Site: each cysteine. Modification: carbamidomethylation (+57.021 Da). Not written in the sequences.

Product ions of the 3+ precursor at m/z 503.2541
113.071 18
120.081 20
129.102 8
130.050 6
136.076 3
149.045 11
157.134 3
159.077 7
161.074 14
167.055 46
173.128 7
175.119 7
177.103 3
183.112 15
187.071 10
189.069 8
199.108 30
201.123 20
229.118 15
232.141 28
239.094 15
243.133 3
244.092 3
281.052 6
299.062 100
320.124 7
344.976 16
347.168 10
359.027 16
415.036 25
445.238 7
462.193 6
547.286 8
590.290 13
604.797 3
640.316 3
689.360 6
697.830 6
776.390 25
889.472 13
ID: LDADGFLSVKDDGR 90%
PTMs: none | Chemical formula: C64H102N18O24 | Precursor mass error: +6.0 ppm | Bonds covered: 12 of 13 | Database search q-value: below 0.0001 | Protein: DNA topoisomerase 4 subunit B (parE, O54479)
Interpreted peaks: Imm-F at 120.081, y1 at 175.119, a2 at 201.123, b2 at 229.118, y2 at 232.141, int. ADG at 244.092, int. DGF at 320.124, y3 at 347.168, y8^2+ at 445.238, y4 at 462.193, y10^2+ at 547.286, y5 at 590.290, y11^2+ at 604.797, y12^2+ at 640.316, y6 at 689.360, y13^2+ at 697.830, y7 at 776.390, y8 at 889.472

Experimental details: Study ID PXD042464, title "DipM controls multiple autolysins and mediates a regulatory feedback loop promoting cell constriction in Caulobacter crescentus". Species of origin: Caulobacter vibrioides. Formaldehyde-crosslinked cells grown in M2G with xylose were lysed (French press, Triton X-100), anti-FLAG magnetic bead pull-down, on-bead trypsin digestion, C18 cleanup, LC-MS/MS on Q Exactive Plus. Sample details: strain: NA1000 derivative; material: cells; extract: anti-FLAG co-immunoprecipitation after formaldehyde crosslinking. The proteins were cleaved with trypsin. Recorded with HCD fragmentation (instrument: Q Exactive Plus).